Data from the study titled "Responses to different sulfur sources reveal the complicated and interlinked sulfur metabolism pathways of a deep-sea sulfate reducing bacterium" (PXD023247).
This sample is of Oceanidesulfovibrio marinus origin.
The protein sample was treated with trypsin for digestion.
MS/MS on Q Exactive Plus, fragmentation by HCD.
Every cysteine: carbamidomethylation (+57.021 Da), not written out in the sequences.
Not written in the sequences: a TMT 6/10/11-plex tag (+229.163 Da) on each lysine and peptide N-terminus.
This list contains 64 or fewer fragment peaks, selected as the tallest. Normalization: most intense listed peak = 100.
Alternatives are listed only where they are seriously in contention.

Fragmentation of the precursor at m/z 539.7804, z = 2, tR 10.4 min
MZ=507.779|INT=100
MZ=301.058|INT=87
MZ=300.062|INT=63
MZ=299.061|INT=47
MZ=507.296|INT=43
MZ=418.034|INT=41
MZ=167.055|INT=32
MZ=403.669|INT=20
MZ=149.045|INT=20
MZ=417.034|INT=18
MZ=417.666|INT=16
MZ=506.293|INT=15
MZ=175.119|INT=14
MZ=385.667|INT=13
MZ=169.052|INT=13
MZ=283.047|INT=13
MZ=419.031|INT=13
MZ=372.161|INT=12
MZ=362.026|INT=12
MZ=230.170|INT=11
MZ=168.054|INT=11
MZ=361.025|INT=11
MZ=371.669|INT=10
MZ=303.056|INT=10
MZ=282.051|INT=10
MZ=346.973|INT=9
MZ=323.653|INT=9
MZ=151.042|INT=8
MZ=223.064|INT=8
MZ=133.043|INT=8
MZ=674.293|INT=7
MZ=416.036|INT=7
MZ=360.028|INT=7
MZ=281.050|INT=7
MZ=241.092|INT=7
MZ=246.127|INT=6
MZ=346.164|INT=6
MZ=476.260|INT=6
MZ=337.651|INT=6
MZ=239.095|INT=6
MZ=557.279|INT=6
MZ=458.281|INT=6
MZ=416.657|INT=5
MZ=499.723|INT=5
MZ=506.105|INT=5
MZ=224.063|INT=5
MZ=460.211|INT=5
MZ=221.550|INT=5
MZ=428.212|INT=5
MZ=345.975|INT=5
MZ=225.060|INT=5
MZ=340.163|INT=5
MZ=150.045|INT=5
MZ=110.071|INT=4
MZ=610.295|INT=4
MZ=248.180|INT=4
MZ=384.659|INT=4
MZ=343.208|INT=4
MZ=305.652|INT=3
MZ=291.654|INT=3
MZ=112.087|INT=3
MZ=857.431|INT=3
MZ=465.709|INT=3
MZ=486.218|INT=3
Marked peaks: 175.119 is y1, 458.281 is b2, 557.279 is y5-CH4SO, 507.779 is precursor-CH4SO^2, 112.087 is Imm-R-NH3, 230.170 is tag ion
Possible peptides: {"LDGQNM(+15.99)R": "90%"}
Modifications: oxidation on M6
Monoisotopic mass: 1077.5440 Da
Precursor error: +2.1 ppm
Explained intensity: 16%
Cleavages seen: 2 of 6
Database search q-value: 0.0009
Observed mass: 1077.546 Da